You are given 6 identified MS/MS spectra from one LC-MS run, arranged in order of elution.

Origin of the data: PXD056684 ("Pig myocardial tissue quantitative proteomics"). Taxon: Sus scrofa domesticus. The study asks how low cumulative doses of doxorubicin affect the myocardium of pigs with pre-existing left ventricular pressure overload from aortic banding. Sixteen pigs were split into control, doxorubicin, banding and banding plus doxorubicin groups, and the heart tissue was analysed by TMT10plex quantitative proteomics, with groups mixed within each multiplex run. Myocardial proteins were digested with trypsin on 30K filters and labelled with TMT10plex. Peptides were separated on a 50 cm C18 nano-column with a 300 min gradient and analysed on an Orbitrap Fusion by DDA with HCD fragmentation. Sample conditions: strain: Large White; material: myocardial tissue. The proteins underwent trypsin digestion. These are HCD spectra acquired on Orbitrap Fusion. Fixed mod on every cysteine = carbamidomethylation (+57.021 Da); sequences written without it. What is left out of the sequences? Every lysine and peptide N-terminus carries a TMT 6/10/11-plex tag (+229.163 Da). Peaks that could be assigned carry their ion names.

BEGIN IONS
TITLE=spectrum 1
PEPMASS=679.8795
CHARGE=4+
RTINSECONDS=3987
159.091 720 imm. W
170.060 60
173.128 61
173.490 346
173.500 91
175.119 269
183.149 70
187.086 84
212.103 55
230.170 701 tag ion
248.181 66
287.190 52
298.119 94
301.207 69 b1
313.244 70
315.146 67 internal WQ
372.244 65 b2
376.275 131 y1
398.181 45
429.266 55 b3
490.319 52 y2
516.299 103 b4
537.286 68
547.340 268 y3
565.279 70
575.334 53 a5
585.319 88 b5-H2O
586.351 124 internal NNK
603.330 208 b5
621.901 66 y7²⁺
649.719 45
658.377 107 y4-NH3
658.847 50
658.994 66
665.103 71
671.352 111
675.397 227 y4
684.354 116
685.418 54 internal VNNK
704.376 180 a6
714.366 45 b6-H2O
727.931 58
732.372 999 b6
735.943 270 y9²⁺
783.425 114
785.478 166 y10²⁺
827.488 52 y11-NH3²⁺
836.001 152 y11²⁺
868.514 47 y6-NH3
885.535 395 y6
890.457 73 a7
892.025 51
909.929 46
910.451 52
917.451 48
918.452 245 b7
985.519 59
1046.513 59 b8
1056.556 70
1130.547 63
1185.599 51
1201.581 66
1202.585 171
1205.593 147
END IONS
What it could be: {"AAGSSEWQTVNNKPIQGNK": "firm"}
Mods: only the fixed ones
Chemical formula: C110[13C]12H197N30[15N]3O36
Theoretical neutral mass: 2715.4913 Da
Explained intensity: 66%
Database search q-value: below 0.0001
Likely also present: GYSFVTTAER, 2+, precursor 680.36. Ions: y1 175.12, b3 537.29, b4 684.35, b5 783.43, b7 985.52, b8 1056.56, b9 1185.60

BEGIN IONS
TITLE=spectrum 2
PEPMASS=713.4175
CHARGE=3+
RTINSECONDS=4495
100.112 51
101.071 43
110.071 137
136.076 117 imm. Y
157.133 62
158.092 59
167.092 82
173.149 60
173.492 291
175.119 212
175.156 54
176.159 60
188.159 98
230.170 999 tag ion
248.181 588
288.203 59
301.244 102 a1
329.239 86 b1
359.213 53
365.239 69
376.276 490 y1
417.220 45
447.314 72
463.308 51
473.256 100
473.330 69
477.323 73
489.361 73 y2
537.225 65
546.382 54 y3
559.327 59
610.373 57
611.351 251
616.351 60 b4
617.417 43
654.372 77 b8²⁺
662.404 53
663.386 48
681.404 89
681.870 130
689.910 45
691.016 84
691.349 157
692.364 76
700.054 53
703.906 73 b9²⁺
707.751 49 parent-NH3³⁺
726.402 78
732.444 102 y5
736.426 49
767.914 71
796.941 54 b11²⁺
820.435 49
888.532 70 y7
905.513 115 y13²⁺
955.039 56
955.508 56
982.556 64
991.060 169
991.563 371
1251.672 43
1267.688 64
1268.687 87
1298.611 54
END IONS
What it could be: {"VSAENKYGVGEGLK": "firm"}
Mods: only the fixed ones
Chemical formula: C87[13C]12H163N20[15N]3O28
Theoretical neutral mass: 2137.2352 Da
Explained intensity: 34%
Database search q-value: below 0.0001

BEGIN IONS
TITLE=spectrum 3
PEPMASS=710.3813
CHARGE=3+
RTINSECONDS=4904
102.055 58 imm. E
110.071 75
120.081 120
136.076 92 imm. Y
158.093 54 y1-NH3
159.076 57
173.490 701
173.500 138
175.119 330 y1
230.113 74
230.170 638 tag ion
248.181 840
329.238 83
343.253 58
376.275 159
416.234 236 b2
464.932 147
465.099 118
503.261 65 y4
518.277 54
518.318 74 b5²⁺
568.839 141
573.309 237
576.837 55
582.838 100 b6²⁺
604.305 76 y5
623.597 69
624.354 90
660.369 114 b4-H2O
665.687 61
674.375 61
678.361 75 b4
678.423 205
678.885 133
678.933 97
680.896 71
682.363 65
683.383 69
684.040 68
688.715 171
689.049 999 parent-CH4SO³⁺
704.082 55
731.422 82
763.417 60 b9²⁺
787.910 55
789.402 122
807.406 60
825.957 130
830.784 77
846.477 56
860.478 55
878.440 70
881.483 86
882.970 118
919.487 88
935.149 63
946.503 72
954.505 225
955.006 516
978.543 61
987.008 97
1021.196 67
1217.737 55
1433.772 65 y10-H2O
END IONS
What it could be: {"ADYVKEM[Oxidation]LTTQAER": "good"}
Mods: oxidation on M7
Chemical formula: C86[13C]8H155N21[15N]2O30S
Theoretical neutral mass: 2128.1240 Da
Explained intensity: 32%
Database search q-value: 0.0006

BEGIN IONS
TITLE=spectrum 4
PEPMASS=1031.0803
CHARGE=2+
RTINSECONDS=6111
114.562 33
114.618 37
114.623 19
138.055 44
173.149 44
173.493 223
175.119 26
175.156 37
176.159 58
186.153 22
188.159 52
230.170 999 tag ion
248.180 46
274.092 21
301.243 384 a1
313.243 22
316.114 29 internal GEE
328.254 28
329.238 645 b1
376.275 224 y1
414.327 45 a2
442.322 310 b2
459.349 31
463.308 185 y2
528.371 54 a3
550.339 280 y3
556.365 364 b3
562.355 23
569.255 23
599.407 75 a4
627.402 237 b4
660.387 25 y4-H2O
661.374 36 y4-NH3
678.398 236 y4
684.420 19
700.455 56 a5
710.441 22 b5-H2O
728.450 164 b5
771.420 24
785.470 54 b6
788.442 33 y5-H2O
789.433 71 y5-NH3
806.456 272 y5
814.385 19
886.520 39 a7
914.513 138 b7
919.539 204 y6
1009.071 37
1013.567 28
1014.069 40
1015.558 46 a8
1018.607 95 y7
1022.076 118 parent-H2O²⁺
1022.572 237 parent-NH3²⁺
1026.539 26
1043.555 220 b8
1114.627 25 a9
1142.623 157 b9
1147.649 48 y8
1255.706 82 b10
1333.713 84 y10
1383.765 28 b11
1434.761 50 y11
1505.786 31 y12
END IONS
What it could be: {"VLNATGEEVIQQSSK": "firm"}
Mods: only the fixed ones
Chemical formula: C83[13C]8H155N21[15N]2O30
Theoretical neutral mass: 2060.1519 Da
Explained intensity: 87%
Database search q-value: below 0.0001

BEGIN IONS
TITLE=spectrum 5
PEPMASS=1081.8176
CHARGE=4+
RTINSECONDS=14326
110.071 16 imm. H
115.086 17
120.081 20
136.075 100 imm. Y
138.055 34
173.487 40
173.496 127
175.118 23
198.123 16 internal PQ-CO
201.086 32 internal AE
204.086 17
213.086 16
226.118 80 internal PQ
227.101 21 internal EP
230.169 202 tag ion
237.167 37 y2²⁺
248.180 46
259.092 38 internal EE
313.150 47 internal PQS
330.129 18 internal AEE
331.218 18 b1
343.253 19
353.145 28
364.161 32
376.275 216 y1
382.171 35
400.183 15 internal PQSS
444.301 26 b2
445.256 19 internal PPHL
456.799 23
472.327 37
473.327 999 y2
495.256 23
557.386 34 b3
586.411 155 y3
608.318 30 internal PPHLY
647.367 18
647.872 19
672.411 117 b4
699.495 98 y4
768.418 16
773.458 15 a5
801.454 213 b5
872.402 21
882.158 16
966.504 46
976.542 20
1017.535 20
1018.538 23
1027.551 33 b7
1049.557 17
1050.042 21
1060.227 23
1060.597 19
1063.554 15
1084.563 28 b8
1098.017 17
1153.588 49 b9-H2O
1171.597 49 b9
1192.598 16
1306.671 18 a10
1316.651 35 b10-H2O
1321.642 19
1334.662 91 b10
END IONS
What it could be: {"TLLDEPEGSYPQSSIEETPPHLYPTSVAEEVLLPK": "good"}
Mods: only the fixed ones
Chemical formula: C190[13C]8H309N41[15N]2O64
Theoretical neutral mass: 4323.2456 Da
Explained intensity: 76%
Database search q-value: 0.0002

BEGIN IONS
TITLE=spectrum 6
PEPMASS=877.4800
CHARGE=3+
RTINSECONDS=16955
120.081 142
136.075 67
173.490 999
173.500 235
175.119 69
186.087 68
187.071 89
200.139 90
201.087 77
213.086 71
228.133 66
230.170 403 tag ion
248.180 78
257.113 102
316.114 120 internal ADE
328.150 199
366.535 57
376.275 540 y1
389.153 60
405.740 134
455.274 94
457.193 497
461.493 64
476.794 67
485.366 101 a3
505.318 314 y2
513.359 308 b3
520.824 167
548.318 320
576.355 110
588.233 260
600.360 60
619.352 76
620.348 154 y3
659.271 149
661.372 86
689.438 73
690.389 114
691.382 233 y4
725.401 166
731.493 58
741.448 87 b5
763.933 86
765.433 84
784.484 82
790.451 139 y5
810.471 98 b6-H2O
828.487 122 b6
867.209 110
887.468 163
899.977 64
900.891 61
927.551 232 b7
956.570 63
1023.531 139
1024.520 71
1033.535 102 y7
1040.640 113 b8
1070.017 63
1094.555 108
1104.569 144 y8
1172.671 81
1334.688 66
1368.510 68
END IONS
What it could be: {"LGIPMSVLMGANIANEVADEK": "firm"}
Mods: only the fixed ones
Chemical formula: C109[13C]8H198N26[15N]2O35S2
Theoretical neutral mass: 2629.4225 Da
Explained intensity: 34%
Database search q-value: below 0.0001